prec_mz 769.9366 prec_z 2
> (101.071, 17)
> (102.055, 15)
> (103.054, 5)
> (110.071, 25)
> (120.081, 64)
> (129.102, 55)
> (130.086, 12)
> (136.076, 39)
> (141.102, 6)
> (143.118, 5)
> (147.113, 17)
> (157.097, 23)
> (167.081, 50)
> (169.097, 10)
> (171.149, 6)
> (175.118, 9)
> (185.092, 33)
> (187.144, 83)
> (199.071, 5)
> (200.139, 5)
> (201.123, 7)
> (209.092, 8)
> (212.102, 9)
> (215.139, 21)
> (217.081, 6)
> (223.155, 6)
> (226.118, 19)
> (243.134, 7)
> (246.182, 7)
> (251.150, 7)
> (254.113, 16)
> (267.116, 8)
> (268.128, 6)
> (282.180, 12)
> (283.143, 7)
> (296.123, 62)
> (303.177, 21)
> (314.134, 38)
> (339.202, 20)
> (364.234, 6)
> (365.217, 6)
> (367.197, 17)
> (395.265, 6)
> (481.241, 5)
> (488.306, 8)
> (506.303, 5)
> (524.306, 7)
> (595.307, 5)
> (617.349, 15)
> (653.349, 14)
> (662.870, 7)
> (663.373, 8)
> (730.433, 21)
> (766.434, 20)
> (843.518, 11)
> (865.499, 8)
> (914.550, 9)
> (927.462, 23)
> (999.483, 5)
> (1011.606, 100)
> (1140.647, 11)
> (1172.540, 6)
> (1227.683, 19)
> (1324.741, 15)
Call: TLPSEPALLEELVK (99%)
PTMs: none
Elemental formula: C70H119N15O23
Calculated monoisotopic mass: 1537.8603 Da
Intensity explained: 52%
Bond coverage: 11 of 13
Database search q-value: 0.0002
Protein match: WD repeat domain 36 (Wdr36, Q3TAQ9)
Residues: 855-868
Measured neutral mass: 1537.859 Da
Order taken from the database: T1-L2, E11-L12
Ions assigned:
* 1011.606 = y9
* 187.144 = a2
* 296.123 = int(PSE-H2O)
* 129.102 = y1-H2O
* 314.134 = int(PSE)
* 215.139 = b2
* 730.433 = y6
* 1227.683 = y11
* 147.113 = y1
* 617.349 = y5
* 102.055 = imm. E
* 1324.741 = y12
* 653.349 = int(PALLEE)
* 130.086 = y1-NH3
* 282.180 = int(PAL)
* 843.518 = y7
* 1140.647 = y10
* 914.550 = y8
* 488.306 = y4
* 663.373 = y12²⁺ iso1
* 524.306 = int(PALLE)
* 246.182 = y2
* 662.870 = y12²⁺
* 395.265 = int(PALL)
* 595.307 = int(PSEPAL)
* 506.303 = y9²⁺

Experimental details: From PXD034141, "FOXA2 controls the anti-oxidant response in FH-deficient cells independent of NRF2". The sample was taken from Mus musculus. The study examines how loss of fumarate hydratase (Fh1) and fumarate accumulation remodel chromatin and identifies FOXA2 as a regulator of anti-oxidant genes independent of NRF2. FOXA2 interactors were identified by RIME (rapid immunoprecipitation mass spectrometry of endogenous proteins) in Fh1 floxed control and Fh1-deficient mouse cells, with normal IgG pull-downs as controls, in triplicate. Sample conditions: strain: Fh1-/- clone 1 cell line; material: cells; genotype: Fh1 knockout; time: 48 hours culture; extract: RIME immunoprecipitation, on-bead tryptic digest. Protein digestion was performed with trypsin. Recorded with HCD fragmentation (instrument: Q Exactive HF).